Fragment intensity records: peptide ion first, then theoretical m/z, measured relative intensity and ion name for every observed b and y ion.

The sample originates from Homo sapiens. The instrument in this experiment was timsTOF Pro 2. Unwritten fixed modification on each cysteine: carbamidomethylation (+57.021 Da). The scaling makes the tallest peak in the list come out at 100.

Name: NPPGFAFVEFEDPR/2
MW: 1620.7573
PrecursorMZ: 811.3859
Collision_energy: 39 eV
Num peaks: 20
212.1030 8 b2
272.1717 100 y2
309.1557 33 b3
366.1772 20 b4
387.1987 40 y3
513.2456 7 b5
516.2413 17 y4
584.2827 16 b6
663.3097 31 y5
731.3511 14 b7
792.3522 7 y6
830.4196 8 b8
891.4207 15 y7
959.4622 9 b9
1038.4891 49 y8
1109.5262 48 y9
1256.5946 26 y10
1313.6161 35 y11
1350.6001 15 b12
1410.6688 45 y12

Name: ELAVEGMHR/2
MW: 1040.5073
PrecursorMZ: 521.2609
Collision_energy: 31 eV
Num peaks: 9
243.1339 27 b2
314.1711 25 b3
413.2395 27 b4
443.2184 34 y3
500.2398 83 y4
629.2824 100 y5
728.3508 53 y6
730.3440 23 b7
799.3879 34 y7

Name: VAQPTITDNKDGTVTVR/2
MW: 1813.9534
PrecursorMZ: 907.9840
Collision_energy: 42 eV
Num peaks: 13
299.1714 43 b3
375.2350 42 y3
474.3035 29 y4
632.3726 47 y6
747.3995 52 y7
826.4305 35 b8
875.4945 46 y8
989.5374 54 y9
1104.5643 53 y10
1205.6121 100 y11
1318.6962 15 y12
1419.7438 66 y13
1516.7965 10 y14

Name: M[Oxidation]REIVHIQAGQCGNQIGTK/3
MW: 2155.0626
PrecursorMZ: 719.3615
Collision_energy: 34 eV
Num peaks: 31
304.1438 16 b2
305.1819 39 y3
391.7025 59 b6++
448.2446 24 b7++
503.2427 33 y9++
512.2739 100 b8++
546.3246 19 y5
547.7924 35 b9++
576.3032 15 b10++
631.3013 27 y12++
640.3324 6 b11++
645.3389 44 b5
660.3675 38 y6
687.8433 27 y13++
717.3890 35 y7
720.3477 25 b12++
748.8585 27 b13++
756.3728 35 y14++
782.3978 28 b6
805.8799 31 b14++
877.4196 6 y8
895.4818 7 b7
1005.4782 21 y9
1023.5404 24 b8
1062.4996 42 y10
1094.5775 25 b9
1133.5367 6 y11
1151.5990 46 b10
1261.5953 14 y12
1279.6576 6 b11
1374.6794 24 y13

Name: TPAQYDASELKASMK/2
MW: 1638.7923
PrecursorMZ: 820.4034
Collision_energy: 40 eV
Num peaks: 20
270.1448 46 b3
365.1853 33 y3
398.2034 73 b4
436.2224 71 y4
561.2667 100 b5
564.3174 60 y5
676.2937 38 b6
677.4014 38 y6
747.3308 19 b7
806.4440 49 y7
893.4761 18 y8
963.4054 65 b9
964.5132 45 y9
1076.4895 37 b10
1079.5402 36 y10
1242.6035 27 y11
1275.6216 19 b12
1370.6620 16 y12
1441.6991 36 y13
1538.7520 36 y14

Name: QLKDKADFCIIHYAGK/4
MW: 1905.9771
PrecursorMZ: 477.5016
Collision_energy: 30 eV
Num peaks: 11
242.1499 98 b2
275.1714 94 y3
344.6925 46 y6++
438.2347 42 y4
473.7533 53 b8++
485.2718 24 b4
575.2936 100 y5
610.3106 29 b10++
688.3777 24 y6
801.4617 29 y7
961.4924 30 y8

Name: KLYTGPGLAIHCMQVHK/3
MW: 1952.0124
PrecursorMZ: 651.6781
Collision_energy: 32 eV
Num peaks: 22
242.1863 94 b2
284.1717 100 y2
405.2496 22 b3
470.2180 87 y7++
511.2987 98 y4
576.3322 17 b11++
618.8206 36 y10++
642.3392 43 y5
647.3314 41 y11++
660.3715 40 b6
695.8577 73 y12++
724.3685 71 y13++
774.8923 48 y14++
802.3698 32 y6
830.4771 17 b8
835.4313 41 b15++
856.4240 38 y15++
901.5142 36 b9
912.9660 65 y16++
1014.5983 16 b10
1052.5128 81 y8
1123.5499 35 y9

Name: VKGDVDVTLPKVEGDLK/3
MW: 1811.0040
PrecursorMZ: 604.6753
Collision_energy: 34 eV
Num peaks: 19
400.2191 38 b4
407.7189 73 b8++
432.2453 33 y4
550.3215 62 y10++
561.2878 45 y5
599.8557 45 y11++
614.3144 11 b6
660.3563 72 y6
706.9034 46 y13++
713.3828 37 b7
719.4010 12 b14++
788.4512 23 y7
792.9276 24 y15++
885.5040 100 y8
927.5146 26 b9
998.5881 40 y9
1099.6357 56 y10
1198.7042 49 y11
1313.7311 10 y12

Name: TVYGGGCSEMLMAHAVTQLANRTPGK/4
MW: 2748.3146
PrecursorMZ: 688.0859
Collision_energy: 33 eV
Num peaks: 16
428.7536 71 y8++
543.3067 67 y10++
558.3358 26 y5
592.8409 100 y11++
628.3595 64 y12++
672.3787 56 y6
732.4075 69 y14++
797.9277 56 y15++
856.4999 52 y8
984.5113 13 y18++
1028.0273 46 y19++
1085.6062 24 y10
1108.0426 52 y20++
1165.0641 47 y22++
1184.6746 33 y11
1193.5748 12 y23++

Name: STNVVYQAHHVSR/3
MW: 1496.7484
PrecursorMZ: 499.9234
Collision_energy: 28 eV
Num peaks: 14
318.1722 54 y5++
361.2194 19 y3
402.1983 8 b4
417.7201 100 y7++
498.2783 34 y4
499.2518 23 y8++
548.7859 39 y9++
598.3202 39 y10++
635.3372 60 y5
664.3301 66 b6
706.3743 34 y6
834.4329 18 y7
997.4962 64 y8
1096.5647 41 y9

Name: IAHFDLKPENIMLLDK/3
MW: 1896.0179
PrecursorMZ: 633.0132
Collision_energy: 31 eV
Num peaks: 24
262.1397 52 y2
322.1874 53 b3
375.2238 42 y3
469.2558 58 b4
488.3079 66 y4
526.2822 33 b9++
536.7890 81 y9++
583.3036 62 b10++
584.2827 13 b5
600.8365 61 y10++
619.3484 31 y5
639.8457 12 b11++
657.3785 26 y11++
697.3668 48 b6
705.3659 25 b12++
732.4324 12 y6
788.4262 11 y13++
825.4617 51 b7
846.4753 28 y7
856.9556 51 y14++
875.9634 11 b15++
975.5179 100 y8
1072.5707 24 y9
1278.6841 26 b11

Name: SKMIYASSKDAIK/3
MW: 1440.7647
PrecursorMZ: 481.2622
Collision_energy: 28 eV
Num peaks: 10
347.1747 31 b3
460.2588 59 b4
548.3058 65 y10++
574.3559 49 y5
648.3369 88 b12++
661.3879 45 y6
748.4199 98 y7
781.3913 22 b7
819.4570 100 y8
982.5204 41 y9